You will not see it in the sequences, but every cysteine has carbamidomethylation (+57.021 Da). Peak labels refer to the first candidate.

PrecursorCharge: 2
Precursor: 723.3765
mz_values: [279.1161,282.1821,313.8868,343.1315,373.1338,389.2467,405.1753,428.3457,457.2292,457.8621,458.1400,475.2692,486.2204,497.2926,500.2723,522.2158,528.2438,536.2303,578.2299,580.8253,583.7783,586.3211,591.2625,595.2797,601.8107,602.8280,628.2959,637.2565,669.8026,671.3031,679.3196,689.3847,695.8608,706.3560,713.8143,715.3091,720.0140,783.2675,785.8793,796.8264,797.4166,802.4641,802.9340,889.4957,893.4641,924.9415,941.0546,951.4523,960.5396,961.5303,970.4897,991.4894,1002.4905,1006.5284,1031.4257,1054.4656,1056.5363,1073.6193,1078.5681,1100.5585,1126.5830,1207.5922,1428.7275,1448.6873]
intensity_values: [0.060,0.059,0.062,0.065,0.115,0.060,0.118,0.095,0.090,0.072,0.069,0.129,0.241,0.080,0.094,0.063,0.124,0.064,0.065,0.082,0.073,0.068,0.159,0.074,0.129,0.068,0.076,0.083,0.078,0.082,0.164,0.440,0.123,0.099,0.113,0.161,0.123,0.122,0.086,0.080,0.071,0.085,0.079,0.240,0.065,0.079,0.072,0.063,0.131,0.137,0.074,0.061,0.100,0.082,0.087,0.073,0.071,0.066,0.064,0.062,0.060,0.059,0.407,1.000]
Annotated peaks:
  689.3847 y5
  802.4641 y6
  889.4957 y7
  960.5396 y8
  1073.6193 y9
  373.1338 b3
  486.2204 b4
  1100.5585 b9
Best candidate: DQELASLK(hib)EQAK (leaning); or DQELASLKEQAK(hib) (doubtful)
Species: Mus musculus
Precursor neutral mass: 1444.738 Da

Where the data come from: The analysed material came from Mus musculus. The sample: material: kidney. Cleaved with trypsin. Data acquired on timsTOF Pro. Where isotope peaks gave a fragment's charge, it was converted to its singly charged m/z.